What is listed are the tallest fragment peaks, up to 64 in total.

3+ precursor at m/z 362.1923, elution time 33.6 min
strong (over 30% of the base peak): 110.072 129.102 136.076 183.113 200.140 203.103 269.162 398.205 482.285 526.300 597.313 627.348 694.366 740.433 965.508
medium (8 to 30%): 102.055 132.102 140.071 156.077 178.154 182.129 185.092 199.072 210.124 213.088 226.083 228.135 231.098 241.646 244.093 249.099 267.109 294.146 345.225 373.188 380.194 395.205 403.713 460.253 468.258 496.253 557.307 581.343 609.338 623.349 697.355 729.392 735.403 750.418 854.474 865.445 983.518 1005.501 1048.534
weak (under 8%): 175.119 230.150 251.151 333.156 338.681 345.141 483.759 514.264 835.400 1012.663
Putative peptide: TENLTKEHL
Est. probability: 99%
Mods: none
Formula: C46H77N13O17
Precursor error: -0.9 ppm
Matched intensity: 37%
Neutral mass: 1083.555 Da
Residues the ladder does not order: none
Peak assignments:
m/z 102.055: imm(E)
m/z 110.072: imm(H)
m/z 132.102: y1
m/z 203.103: a2
m/z 213.088: b2-H2O
m/z 231.098: b2
m/z 251.151: y2-H2O
m/z 269.162: y2
m/z 345.141: b3
m/z 380.194: y3-H2O
m/z 395.205: int. KEH
m/z 398.205: y3
m/z 496.253: int. TKEH
m/z 526.300: y4
m/z 609.338: y5-H2O
m/z 627.348: y5
m/z 740.433: y6
m/z 854.474: y7
m/z 965.508: y8-H2O
m/z 983.518: y8

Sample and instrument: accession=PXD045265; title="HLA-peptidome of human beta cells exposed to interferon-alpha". The biological source of the sample is Homo sapiens. Experimental condition: strain: ECN90 beta-cell line; material: pancreatic beta cells; treatment: interferon-alpha; fraction: even HPLC fractions pool. No enzymatic digestion preceded the measurement of these peptides. Instrument of acquisition: Q Exactive HF.